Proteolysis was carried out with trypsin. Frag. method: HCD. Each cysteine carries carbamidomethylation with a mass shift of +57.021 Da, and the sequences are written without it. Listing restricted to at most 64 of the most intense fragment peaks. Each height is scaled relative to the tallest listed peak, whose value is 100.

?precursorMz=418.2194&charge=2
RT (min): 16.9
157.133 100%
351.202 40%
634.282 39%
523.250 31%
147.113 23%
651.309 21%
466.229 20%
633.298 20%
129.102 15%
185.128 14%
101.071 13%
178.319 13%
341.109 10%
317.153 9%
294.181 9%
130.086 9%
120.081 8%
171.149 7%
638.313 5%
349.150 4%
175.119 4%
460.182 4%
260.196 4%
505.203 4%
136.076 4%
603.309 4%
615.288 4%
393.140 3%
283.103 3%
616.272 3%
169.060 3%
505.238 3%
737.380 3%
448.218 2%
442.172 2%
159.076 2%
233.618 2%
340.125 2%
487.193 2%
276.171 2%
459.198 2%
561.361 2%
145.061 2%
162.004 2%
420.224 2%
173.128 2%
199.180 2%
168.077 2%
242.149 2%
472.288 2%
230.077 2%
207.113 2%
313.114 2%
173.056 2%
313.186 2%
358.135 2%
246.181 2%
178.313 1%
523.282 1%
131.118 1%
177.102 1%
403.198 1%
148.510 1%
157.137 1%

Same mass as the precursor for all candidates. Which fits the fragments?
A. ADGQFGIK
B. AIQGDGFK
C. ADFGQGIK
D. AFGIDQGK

Pick B, AIQGDGFK.

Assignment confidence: 0.99
Peak assignments: 147.113 -> y1 +K | 294.181 -> y2 +F | 351.202 -> y3 +G | 466.229 -> y4 +D | 233.618 -> y4^2+ | 523.250 -> y5 +G | 651.309 -> y6 +Q | 185.128 -> b2 +AI | 313.186 -> b3 +Q | 129.102 -> y1-H2O | 130.086 -> y1-NH3 | 276.171 -> y2-H2O | 448.218 -> y4-H2O | 505.238 -> y5-H2O | 633.298 -> y6-H2O | 634.282 -> y6-NH3 | 317.153 -> y6-H2O^2+ | 157.133 -> a2 | 145.061 -> internal GD-CO | 173.056 -> internal GD | 230.077 -> internal GDG | 242.149 -> internal IQ | 358.135 -> internal QGDG | 101.071 -> immonium Q | 120.081 -> immonium F